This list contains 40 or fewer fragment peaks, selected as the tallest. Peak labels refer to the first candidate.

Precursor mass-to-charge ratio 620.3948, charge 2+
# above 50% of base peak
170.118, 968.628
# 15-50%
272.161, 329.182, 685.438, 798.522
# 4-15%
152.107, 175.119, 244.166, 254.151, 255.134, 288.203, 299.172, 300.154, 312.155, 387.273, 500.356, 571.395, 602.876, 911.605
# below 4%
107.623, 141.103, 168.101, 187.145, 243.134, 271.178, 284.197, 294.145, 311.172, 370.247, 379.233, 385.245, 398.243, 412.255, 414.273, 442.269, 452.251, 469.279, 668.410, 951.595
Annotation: 175.119 y1 +R, 288.203 y2 +I, 387.273 y3 +V, 500.356 y4 +I, 571.395 y5 +A, 685.438 y6 +N, 798.522 y7 +L, 911.605 y8 +L, 968.628 y9 +G, 272.161 b2 +GK[hydroxyisobutyryl], 329.182 b3 +G, 442.269 b4 +L, 271.178 y2-NH3, 370.247 y3-NH3, 668.410 y6-NH3, 951.595 y9-NH3, 254.151 b2-H2O, 255.134 b2-NH3, 311.172 b3-H2O, 312.155 b3-NH3, 244.166 a2, 414.273 a4, 284.197 int GLL, 299.172 int LNA, 385.245 int K[hydroxyisobutyryl]GL, 398.243 int GLLN, 412.255 int LLNA
Interpretation: GK[hydroxyisobutyryl]GLLNAIVIR, 0.90
Elemental formula: C56H102N16O15; Theoretical neutral mass: 1238.7711 Da; Precursor mass error: +3.2 ppm; Intensity explained: 78%; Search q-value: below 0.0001

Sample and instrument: Organism(s): Mus musculus. The peptides result from digestion with trypsin. The instrument in this experiment was Q Exactive Plus; ions were fragmented by HCD.